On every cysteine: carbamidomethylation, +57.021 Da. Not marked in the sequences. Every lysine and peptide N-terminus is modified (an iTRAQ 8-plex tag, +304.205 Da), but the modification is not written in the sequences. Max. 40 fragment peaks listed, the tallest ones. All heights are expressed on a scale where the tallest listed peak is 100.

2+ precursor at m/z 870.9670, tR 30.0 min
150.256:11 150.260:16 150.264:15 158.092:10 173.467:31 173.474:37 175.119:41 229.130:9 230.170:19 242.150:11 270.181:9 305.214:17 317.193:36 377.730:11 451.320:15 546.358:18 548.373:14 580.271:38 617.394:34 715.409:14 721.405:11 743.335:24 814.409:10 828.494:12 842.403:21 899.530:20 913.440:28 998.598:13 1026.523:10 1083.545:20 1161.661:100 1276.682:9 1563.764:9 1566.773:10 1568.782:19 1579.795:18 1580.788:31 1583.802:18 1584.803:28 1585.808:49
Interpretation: CDYVALGLVEAAR
Conf.: 0.99
PTMs: only the fixed ones
Formula: C69[13C]7H125N20[15N]O23S
Calculated mass: 1739.9183 Da
Precursor error: +0.7 ppm
Explained intensity: 52%
Backbone bonds with an ion: 9 of 12
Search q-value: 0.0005
Organism: Saccharomyces cerevisiae
Observed mass: 1739.919 Da
Stretches of unproven order: L8-E10
Ions assigned:
- y1-NH3, 158.092
- y1, 175.119
- y2-NH3, 229.130
- int(ALG), 242.150
- int(GLV), 270.181
- intact tag, 305.214
- y3, 317.193
- b2, 580.271
- y7, 715.409
- b3, 743.335
- a4, 814.409
- y8, 828.494
- b4, 842.403
- y9, 899.530
- b5, 913.440
- y10, 998.598
- b6, 1026.523
- b7, 1083.545
- y11, 1161.661
- y12, 1276.682

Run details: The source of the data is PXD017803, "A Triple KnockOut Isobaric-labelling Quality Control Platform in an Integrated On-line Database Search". Biological source: Saccharomyces cerevisiae. Digestion: trypsin. Fragmentation used: HCD.